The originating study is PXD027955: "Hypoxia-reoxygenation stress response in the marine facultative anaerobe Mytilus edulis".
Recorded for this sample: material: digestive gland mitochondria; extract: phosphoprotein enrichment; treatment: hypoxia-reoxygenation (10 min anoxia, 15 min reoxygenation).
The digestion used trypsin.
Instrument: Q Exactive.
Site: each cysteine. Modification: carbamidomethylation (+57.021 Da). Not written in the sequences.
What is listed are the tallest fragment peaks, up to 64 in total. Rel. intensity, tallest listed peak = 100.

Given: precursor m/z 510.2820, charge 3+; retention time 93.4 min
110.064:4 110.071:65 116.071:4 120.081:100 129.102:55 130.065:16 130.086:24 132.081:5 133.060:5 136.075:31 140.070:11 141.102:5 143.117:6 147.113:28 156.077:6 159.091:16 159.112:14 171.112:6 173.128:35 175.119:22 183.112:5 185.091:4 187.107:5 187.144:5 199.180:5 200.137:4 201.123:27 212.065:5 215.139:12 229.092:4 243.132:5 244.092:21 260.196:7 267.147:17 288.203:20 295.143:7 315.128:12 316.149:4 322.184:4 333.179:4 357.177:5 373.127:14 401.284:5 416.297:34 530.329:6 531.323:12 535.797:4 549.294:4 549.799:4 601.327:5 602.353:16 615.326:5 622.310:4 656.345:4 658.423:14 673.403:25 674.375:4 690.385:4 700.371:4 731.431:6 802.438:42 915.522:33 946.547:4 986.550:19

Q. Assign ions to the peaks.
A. y1-H2O 129.102 | y1-NH3 130.086 | y1 147.113 | a2 159.112 | b2 187.107 | y3-NH3²⁺ 200.137 | int(DQA) 315.128 | int(SLD) 316.149 | int(LDQ) 357.177 | y3 416.297 | y4 531.323 | y10-NH3²⁺ 549.294 | y10-NH3²⁺ M+1 549.799 | y5 602.353 | y11²⁺ 615.326 | y6 673.403 | y7 802.438 | y8 915.522 | y9 986.550

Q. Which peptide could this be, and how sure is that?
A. VSLDQALEAADIRK (99%)

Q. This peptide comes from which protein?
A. von Willebrand factor A domain-containing protein 8 (MEDL_28533, A0A8S3S2G1), residues 672 to 685.

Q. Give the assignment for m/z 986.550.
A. Ion: y9. m/z: 986.550. Corresponds to the last 9 residues (ALEAADIRK), charge 1+.

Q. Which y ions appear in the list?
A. y1, y3, y4, y5, y6, y7, y8, y9 and y11.

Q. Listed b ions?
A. b2.